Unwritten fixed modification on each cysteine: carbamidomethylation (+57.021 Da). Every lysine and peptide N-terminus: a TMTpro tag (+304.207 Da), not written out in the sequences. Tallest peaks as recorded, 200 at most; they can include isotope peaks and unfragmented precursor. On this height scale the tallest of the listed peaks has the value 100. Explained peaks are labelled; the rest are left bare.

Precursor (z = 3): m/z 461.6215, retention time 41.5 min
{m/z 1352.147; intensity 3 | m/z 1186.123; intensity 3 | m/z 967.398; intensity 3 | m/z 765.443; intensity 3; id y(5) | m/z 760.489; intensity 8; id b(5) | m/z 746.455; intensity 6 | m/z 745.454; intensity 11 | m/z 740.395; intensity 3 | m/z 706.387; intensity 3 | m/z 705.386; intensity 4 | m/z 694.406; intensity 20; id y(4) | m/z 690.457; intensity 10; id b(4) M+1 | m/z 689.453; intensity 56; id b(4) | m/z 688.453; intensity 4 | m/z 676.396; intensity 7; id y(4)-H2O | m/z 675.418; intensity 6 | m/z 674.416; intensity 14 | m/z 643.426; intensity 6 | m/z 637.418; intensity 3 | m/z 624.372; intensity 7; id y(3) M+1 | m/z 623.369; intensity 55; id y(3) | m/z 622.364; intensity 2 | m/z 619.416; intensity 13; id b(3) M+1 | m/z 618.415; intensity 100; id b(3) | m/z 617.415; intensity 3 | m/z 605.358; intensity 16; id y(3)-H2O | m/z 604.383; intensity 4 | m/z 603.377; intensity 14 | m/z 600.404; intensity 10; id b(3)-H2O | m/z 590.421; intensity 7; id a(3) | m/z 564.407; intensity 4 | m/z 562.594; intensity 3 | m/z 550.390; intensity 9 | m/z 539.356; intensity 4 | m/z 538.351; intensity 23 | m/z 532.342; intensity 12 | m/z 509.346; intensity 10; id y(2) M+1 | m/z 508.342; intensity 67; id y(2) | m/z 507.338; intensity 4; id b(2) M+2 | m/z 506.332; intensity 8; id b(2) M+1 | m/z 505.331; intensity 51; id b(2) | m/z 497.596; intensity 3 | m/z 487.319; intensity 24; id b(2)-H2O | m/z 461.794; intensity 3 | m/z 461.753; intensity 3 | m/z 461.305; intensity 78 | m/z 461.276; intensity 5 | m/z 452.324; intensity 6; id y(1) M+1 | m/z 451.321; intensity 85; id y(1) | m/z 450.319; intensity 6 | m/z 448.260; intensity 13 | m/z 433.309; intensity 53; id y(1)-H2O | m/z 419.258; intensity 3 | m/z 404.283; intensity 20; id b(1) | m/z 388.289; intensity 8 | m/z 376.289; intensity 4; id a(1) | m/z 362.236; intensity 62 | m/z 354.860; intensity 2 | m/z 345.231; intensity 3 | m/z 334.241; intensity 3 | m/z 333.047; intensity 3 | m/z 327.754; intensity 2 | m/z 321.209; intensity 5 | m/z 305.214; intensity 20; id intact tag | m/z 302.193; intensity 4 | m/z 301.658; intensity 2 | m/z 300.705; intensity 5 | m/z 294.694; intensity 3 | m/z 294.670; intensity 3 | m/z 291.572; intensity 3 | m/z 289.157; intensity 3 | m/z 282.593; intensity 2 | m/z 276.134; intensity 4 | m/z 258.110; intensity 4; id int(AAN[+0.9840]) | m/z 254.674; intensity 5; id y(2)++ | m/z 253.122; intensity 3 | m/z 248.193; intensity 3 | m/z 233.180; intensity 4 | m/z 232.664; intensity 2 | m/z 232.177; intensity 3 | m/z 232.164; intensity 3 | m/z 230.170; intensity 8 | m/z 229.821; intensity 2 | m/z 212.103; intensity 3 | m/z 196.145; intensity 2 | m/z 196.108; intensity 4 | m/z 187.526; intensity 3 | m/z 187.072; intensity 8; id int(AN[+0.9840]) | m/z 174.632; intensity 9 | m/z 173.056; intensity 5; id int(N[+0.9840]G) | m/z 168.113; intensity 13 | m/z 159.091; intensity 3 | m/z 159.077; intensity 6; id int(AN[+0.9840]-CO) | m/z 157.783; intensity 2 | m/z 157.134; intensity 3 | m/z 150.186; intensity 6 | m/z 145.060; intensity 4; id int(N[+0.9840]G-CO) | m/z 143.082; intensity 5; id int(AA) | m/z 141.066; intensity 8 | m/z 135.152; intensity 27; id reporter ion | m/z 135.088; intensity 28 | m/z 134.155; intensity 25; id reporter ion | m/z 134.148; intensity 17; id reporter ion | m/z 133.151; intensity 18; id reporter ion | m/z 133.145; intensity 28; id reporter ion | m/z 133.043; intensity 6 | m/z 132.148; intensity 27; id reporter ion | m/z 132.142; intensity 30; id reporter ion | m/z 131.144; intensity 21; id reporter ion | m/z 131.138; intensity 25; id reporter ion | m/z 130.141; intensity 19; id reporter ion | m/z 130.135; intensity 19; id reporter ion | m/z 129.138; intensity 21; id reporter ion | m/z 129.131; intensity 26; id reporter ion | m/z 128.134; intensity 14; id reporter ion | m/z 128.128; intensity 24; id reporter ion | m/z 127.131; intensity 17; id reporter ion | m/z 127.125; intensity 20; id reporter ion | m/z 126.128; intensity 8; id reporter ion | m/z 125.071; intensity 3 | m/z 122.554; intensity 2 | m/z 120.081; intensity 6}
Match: VTLAAN[+0.9840]GK
Probability: 0.99
Elemental formula: C49[13C]14H109N11[15N]4O18; Error: +0.0 ppm; Matched intensity: 68%; Measured neutral mass: 1381.843 Da

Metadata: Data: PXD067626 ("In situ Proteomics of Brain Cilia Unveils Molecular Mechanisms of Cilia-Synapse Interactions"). The sample was prepared from Mus musculus. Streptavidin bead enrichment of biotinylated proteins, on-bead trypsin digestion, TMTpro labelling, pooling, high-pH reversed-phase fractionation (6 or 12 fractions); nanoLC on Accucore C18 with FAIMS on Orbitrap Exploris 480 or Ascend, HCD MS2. Experimental condition: extract: streptavidin-enriched biotinylated proteins; fraction: fraction 8. The proteins underwent trypsin digestion. Precursors were fragmented using HCD.